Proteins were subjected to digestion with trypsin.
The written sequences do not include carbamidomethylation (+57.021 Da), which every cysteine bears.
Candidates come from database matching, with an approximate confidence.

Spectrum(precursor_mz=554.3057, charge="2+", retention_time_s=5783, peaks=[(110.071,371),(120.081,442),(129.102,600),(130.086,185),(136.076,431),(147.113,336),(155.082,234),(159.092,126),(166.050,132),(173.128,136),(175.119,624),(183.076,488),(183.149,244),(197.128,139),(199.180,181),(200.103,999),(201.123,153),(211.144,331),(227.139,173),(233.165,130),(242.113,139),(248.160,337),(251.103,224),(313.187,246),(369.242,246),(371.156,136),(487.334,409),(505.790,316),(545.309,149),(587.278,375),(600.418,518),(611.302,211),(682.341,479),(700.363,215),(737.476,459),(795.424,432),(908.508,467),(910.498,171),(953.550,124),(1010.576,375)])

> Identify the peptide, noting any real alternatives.
AQLIASFETK
Conf.: secure

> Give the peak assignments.
120.08 imm. F
129.10 y1-18
130.09 y1-17
147.11 y1
183.08 b2-17
200.10 b2
248.16 y2
313.19 b3
611.30 y5
682.34 y6
795.42 y7
908.51 y8

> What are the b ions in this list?
b2 and b3.